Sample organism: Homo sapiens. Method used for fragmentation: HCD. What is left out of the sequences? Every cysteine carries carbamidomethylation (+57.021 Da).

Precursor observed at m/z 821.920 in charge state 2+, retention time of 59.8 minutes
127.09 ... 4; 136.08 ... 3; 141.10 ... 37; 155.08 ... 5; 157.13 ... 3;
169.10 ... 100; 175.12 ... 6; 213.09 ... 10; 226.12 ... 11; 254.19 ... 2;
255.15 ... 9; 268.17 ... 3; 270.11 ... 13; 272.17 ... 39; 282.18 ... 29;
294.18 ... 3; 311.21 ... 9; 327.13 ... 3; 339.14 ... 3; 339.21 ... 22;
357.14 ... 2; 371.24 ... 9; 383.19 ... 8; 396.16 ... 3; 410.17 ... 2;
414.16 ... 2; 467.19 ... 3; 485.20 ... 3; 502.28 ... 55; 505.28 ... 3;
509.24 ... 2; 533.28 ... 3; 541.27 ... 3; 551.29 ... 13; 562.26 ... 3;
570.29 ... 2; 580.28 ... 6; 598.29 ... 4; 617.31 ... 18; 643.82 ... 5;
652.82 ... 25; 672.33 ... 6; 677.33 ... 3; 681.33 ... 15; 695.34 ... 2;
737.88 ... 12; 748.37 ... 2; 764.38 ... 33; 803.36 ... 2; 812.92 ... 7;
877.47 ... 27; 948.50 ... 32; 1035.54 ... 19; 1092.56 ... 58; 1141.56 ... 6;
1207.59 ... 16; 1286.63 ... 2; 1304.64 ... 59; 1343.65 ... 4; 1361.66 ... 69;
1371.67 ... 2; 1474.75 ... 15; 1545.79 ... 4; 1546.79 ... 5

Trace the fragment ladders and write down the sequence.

Since the precursor at m/z 821.920 has charge 2+, its neutral mass is 1641.825 Da.

y-ion series, C-terminus onward, starting at 19.018 (water plus a proton):
y1 175.12: +156.10 = R
y2 272.17: +97.05 = P
y3 371.24: +99.07 = V
y4 502.28: +131.04 = M
y5 617.31: +115.03 = D
y6 764.38: +147.07 = F
y7 877.47: +113.09 = L/I
y8 948.50: +71.03 = A
y9 1035.54: +87.04 = S
y10 1092.56: +57.02 = G
y11 1207.59: +115.03 = D
y12 1304.64: +97.05 = P
y13 1361.66: +57.02 = G
y14 1474.75: +113.09 = L/I
y15 1545.79: +71.04 = A
From the final y ion to the whole peptide (MH+): 97.04 = P

The b-ion series, read from the N-terminus, with a start of 1.007 (one proton):
b2 169.10: +168.09 = a gap (could be A + P, in either order)
b3 282.18: +113.08 = L/I
b4 339.21: +57.03 = G
b6 551.29: +212.08 = a gap (could be D + P, in either order)
b8 695.34: +144.05 = a gap (could be G + S, in either order)
b(n) 1141.56: +446.22 = an unresolved gap
b(n) 1371.67: +230.11 = a gap (could be E + T, or M + V, in either order)
MH+ less water exceeds the last b ion by 253.15, corresponding to a gap (could be P + R, in either order)

Result: PALGPDGSALFDMVPR, 1641.818 Da (calculated). These steps cannot tell L from I.

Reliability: 99%
Peak identities:
- int. GP-CO, 127.09
- a2, 141.10
- int. GP, 155.08
- b2, 169.10
- y1, 175.12
- int. PD, 213.09
- a3, 254.19
- y2-NH3, 255.15
- int. LGP, 268.17
- int. GPD, 270.11
- y2, 272.17
- b3, 282.18
- a4, 311.21
- int. GPDG, 327.13
- b4, 339.21
- int. PDGS, 357.14
- y3, 371.24
- int. LGPD, 383.19
- y4, 502.28
- b6-H2O, 533.28
- int. PDGSAL, 541.27
- b6, 551.29
- y5, 617.31
- y12-H2O^2, 643.82
- y12^2, 652.82
- y13-H2O^2, 672.33
- b8-H2O, 677.33
- y13^2, 681.33
- b8, 695.34
- y14^2, 737.88
- b9-H2O, 748.37
- y6, 764.38
- parent-H2O^2, 812.92
- y7, 877.47
- y8, 948.50
- y9, 1035.54
- y10, 1092.56
- b12, 1141.56
- y11, 1207.59
- y12-H2O, 1286.63
- y12, 1304.64
- y13-H2O, 1343.65
- y13, 1361.66
- b14, 1371.67
- y14, 1474.75
- y15, 1545.79
- y15 isotope, 1546.79